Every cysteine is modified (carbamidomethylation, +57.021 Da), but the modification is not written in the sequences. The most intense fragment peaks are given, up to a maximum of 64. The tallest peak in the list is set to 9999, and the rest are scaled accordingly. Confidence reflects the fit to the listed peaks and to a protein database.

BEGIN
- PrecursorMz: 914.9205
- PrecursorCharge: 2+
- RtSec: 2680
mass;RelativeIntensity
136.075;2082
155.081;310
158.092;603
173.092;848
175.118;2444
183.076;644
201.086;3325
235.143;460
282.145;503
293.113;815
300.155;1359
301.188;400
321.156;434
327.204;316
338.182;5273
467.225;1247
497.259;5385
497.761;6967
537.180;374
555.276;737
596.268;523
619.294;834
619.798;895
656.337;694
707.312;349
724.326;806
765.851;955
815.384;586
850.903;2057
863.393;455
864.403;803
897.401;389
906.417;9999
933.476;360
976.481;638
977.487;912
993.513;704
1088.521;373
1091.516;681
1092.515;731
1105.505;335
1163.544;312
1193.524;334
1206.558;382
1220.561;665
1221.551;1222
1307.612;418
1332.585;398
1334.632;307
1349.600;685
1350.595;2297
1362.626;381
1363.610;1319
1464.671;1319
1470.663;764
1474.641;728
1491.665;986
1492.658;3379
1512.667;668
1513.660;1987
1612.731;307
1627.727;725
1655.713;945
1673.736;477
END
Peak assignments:
| m/z | ion |
|---|---|
| 136.08 | immonium Y |
| 158.09 | y1-NH3 |
| 173.09 | a2 |
| 175.12 | y1 |
| 183.08 | b2-H2O |
| 201.09 | b2 |
| 282.15 | b3-H2O |
| 293.11 | internal YE |
| 300.16 | b3 |
| 321.16 | y2-NH3 |
| 338.18 | y2 |
| 467.23 | y3 |
| 497.26 | y7++ |
| 537.18 | internal YEED |
| 596.27 | y4 |
| 619.29 | y9++ |
| 619.80 | y9++ 13C |
| 724.33 | y5 |
| 863.39 | y6-NH3 |
| 906.42 | precursor-NH3++ |
| 976.48 | y7-NH3 |
| 993.51 | y7 |
| 1091.52 | y8-NH3 |
| 1092.52 | y8-NH3 13C |
| 1220.56 | y9-NH3 |
| 1349.60 | y10-NH3 |
| 1362.63 | b11 |
| 1474.64 | b12-NH3 |
| 1491.67 | b12 |
| 1512.67 | y11-NH3 |
Rank 1: EAVYEEDIRQEEYR
How sure: 0.99
Modified residues: none
Formula: C78H117N21O30
Monoisotopic mass: 1827.8275 Da
Intensity explained: 57%
Bonds covered: 9 of 13
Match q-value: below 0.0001
Protein's organism: Toxoplasma gondii

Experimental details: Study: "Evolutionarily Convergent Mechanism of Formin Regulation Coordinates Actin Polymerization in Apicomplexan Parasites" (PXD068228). Biological source: Toxoplasma gondii ME49. Sample conditions: strain: ME49; extract: in-gel tryptic digest. Proteolysis: trypsin. The measurements were made on Orbitrap Eclipse.